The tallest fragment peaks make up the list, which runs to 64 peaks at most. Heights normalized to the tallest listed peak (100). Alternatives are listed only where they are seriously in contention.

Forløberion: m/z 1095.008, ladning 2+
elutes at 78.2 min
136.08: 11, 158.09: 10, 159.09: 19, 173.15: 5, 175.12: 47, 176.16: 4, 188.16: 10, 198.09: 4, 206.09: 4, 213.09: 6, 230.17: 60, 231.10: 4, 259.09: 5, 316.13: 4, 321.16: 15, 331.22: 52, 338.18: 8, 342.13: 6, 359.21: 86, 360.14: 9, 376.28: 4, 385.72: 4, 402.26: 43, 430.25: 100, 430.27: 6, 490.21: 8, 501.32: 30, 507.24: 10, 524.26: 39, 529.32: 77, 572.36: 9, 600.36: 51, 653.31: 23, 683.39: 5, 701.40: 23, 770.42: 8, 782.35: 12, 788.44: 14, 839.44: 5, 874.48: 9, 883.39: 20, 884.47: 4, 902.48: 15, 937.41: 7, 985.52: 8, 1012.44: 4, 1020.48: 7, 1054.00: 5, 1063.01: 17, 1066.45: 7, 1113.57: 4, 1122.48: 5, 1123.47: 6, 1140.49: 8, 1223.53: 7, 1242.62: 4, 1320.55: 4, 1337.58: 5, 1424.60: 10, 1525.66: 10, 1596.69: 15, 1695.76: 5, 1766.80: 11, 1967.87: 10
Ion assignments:
  175.12 y(1) +R
  338.18 y(2) +Y
  524.26 y(3) +W
  653.31 y(4) +E
  782.35 y(5) +E
  883.39 y(6) +T
  1012.44 y(7) +E
  1140.49 y(8) +Q
  359.21 b(1) +[TMT6plex]-E
  430.25 b(2) +A
  529.32 b(3) +V
  600.36 b(4) +A
  701.40 b(5) +T
  788.44 b(6) +S
  902.48 b(7) +N
  158.09 y(1)-17
  321.16 y(2)-17
  507.24 y(3)-17
  1122.48 y(8)-18
  1123.47 y(8)-17
  1223.53 y(9)-64
  1337.58 y(10)-64
  1424.60 y(11)-64
  1525.66 y(12)-64
  1596.69 y(13)-64
  1695.76 y(14)-64
  1766.80 y(15)-64
  683.39 b(5)-18
  770.42 b(6)-18
  884.47 b(7)-18
  985.52 b(8)-64
  1113.57 b(9)-64
  1242.62 b(10)-64
  331.22 a(1)
  402.26 a(2)
  501.32 a(3)
  572.36 a(4)
  874.48 a(7)
  1063.01 prec-64^2
  213.09 int(ET-18)
  231.10 int(ET)
  259.09 int(EE)
  316.13 int(EW)
  342.13 int(ETE-18)
  360.14 int(ETE)
  136.08 imm Y
  159.09 imm W
  230.17 intact tag
Candidates, best first:
- [TMT6plex]-EAVATSNM[Oxidation]QETEEWYR, probability 0.99
Mods: a TMT 6/10/11-plex tag on the N-terminus and oxidation on M8
Molecular formula: C90[13C]4H142N23[15N]O34S
Calculated monoisotopic mass: 2187.9946 Da
Cleavages seen: 15 of 15
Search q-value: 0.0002
Protein match: Glial fibrillary acidic protein (Gfap, P03995)
Measured neutral mass: 2188.001 Da

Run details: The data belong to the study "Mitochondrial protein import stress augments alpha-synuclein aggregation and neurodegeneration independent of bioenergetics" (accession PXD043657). The sample material stems from Mus musculus. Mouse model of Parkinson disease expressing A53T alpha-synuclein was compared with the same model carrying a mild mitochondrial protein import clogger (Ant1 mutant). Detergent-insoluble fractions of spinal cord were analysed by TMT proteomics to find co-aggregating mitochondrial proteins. Recorded for this sample: material: spinal cord, Triton X-100 insoluble fraction; extract: 0.5% Triton X-100 insoluble fraction. Enzyme used for proteolysis: trypsin. The data come from Orbitrap Fusion Lumos.